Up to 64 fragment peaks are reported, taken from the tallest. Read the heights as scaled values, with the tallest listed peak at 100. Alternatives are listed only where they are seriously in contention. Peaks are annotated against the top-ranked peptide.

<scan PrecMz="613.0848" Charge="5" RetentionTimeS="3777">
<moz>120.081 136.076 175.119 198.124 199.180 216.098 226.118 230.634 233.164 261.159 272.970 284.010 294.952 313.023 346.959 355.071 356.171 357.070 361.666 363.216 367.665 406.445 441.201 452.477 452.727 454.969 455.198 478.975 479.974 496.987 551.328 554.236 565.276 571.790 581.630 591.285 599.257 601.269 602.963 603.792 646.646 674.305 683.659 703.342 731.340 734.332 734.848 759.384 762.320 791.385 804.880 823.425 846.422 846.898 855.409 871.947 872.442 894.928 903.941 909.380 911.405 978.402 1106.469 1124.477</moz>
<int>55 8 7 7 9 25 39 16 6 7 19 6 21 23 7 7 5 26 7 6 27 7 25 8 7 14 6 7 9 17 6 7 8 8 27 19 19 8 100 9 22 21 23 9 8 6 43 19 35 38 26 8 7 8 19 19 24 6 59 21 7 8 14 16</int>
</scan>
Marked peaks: 175.119 -> y1, 230.634 -> y3²⁺, 361.666 -> y5²⁺, 603.792 -> y9²⁺, 734.848 -> y11²⁺, 791.385 -> y12²⁺, 855.409 -> y13²⁺, 903.941 -> y14²⁺, 602.963 -> y14³⁺, 646.646 -> y15³⁺, 599.257 -> b5, 762.320 -> b6, 909.380 -> b7, 455.198 -> b7²⁺, 1124.477 -> b9, 759.384 -> y12-CH4SO²⁺, 846.422 -> y13-H2O²⁺, 846.898 -> y13-NH3²⁺, 871.947 -> y14-CH4SO²⁺, 894.928 -> y14-H2O²⁺, 978.402 -> b8-H2O, 1106.469 -> b9-H2O, 554.236 -> b9-NH3²⁺, 216.098 -> a2, 198.124 -> int PQ-CO, 226.118 -> int PQ, 233.164 -> int IF-CO, 261.159 -> int IF, 356.171 -> int AHF, 120.081 -> imm(F), 136.076 -> imm(Y), 872.442 -> y14-CH4SO²⁺+i
Candidate: DQAHFYFSQMPQIFDKLQDM[Oxidation]DERR (confidence 99%)
Modifications: oxidation on M20; Calculated mass: 3060.3858 Da; Protein match: Cdc42-interacting protein 4 (TRIP10, Q15642); Precursor neutral mass: 3060.388 Da

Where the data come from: Material from Homo sapiens was analysed. The sample was digested using trypsin. The experiment used HCD for fragmentation.